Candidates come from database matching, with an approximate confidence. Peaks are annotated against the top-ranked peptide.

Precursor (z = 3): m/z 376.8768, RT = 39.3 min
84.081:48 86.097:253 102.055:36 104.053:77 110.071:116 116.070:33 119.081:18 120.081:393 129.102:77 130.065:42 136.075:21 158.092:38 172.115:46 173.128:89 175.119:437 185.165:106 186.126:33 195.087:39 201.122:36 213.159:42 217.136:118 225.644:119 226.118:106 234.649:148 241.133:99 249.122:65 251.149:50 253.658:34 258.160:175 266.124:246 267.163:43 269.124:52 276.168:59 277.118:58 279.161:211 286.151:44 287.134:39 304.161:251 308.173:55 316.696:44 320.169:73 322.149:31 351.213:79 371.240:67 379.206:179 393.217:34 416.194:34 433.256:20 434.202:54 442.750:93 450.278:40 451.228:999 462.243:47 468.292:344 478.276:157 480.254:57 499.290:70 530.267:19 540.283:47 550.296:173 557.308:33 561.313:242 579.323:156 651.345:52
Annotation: y1 = 175.12 | y2 = 304.16 | y3 = 451.23 | y3(2+) = 226.12 | y4 = 550.30 | y5 = 651.35 | b3 = 266.12 | b4 = 379.21 | b5 = 478.28 | b6 = 579.32 | y1-17 = 158.09 | y2-18 = 286.15 | y2-17 = 287.13 | y3-17 = 434.20 | b6-18 = 561.31 | a4 = 351.21 | a5 = 450.28 | internal VT-28 = 173.13 | internal LV-28 = 185.17 | internal GH = 195.09 | internal VT = 201.12 | internal LV = 213.16 | internal FE-28 = 249.12 | internal HL = 251.15 | internal FE = 277.12 | internal GHL = 308.17 | imm. L/I = 86.10 | imm. E = 102.06 | imm. H = 110.07 | imm. F = 120.08
Best hit: AGHLVTVFER
Match confidence: almost certain
Mods: none
Monoisotopic mass: 1127.6087 Da

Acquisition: Species: Nasonia vitripennis. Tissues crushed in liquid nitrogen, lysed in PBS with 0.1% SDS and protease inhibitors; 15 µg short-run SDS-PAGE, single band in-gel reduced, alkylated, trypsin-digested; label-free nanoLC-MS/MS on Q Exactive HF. Proteolytic enzyme: trypsin. Acquired on Q Exactive HF.